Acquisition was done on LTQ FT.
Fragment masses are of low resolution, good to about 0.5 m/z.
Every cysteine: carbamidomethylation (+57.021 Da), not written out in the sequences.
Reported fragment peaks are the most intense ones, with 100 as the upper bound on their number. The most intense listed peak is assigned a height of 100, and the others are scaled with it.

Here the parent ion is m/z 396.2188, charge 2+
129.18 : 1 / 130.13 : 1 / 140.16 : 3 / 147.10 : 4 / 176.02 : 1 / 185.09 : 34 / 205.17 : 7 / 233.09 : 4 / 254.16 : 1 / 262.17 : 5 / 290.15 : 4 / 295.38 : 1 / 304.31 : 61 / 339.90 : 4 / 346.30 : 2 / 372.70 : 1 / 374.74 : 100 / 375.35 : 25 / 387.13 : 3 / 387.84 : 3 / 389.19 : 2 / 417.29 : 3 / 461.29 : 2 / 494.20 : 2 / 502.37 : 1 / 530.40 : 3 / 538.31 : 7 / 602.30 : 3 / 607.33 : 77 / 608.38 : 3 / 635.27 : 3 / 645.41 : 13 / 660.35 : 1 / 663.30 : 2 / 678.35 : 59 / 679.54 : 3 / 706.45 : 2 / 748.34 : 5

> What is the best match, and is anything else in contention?
1. LAP[+15.9949]EFAK (prob. 0.98)

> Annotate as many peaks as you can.
y1: 147.10
b2: 185.09
y5 2+: 304.31
y6 2+: 339.90
parent-H2O 2+: 387.13
y5: 607.33
y5 13C: 608.38
b6: 645.41
y6: 678.35
y6 13C: 679.54

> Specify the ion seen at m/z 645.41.
Ion b6 is the peak at m/z 645.41: the first 6 residues (LAPEFA), charge 1+.

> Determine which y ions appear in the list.
y1, y5 and y6.

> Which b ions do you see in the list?
b2 and b6.